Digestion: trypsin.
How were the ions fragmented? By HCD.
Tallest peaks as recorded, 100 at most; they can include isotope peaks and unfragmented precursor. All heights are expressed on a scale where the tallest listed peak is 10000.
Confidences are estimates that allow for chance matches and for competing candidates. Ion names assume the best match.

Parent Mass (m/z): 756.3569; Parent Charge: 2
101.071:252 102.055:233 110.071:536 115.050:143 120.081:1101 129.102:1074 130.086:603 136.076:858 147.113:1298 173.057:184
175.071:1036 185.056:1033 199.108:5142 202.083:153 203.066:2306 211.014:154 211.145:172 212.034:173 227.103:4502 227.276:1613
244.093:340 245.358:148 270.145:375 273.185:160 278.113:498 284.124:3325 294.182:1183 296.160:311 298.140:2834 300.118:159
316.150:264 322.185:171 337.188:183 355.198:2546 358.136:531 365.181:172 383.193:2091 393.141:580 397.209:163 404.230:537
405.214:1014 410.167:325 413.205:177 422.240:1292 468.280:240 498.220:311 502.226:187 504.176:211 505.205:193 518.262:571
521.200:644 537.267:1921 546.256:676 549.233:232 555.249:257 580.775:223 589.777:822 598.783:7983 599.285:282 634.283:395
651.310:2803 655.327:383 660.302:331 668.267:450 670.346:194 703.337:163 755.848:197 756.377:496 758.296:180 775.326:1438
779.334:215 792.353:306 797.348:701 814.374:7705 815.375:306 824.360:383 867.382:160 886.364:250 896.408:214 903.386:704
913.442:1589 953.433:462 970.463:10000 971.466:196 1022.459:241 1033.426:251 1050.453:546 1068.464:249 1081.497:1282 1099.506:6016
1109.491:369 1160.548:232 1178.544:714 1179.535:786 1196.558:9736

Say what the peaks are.
y1: 147.113
y2: 294.182
y3: 422.240
y4: 537.267
y5: 651.310
y6: 814.374
y7: 913.442
y8: 970.463
y9: 1099.506
y10: 1196.558
y10^2: 598.783
y11^2: 655.327
b2: 203.066
b3: 316.150
b4: 413.205
y1-H2O: 129.102
y1-NH3: 130.086
y3-H2O: 404.230
y3-NH3: 405.214
y5-NH3: 634.283
y6-NH3: 797.348
y7-NH3: 896.408
y8-NH3: 953.433
y9-H2O: 1081.497
y10-H2O: 1178.544
y10-NH3: 1179.535
y10-H2O^2: 589.777
b2-H2O: 185.056
b3-H2O: 298.140
a2: 175.071
internal PE-CO: 199.108
internal LP: 211.145
internal PE: 227.103
internal DQ: 244.093
internal YN: 278.113
internal PEG: 284.124
internal NDQ: 358.136
internal PEGV: 383.193
internal YND: 393.141
internal LPEG: 397.209
internal NDQF: 505.205
internal YNDQ: 521.200
internal PEGVY: 546.256
internal PEGVYN: 660.302
Imm-Q: 101.071
Imm-E: 102.055
Imm-F: 120.081
Imm-Y: 136.076
y10^2 13C: 599.285
y6 13C: 815.375
y8 13C: 971.466

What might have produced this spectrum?
- DSLPEGVYNDQFK	near certain

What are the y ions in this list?
y1, y2, y3, y4, y5, y6, y7, y8, y9, y10 and y11.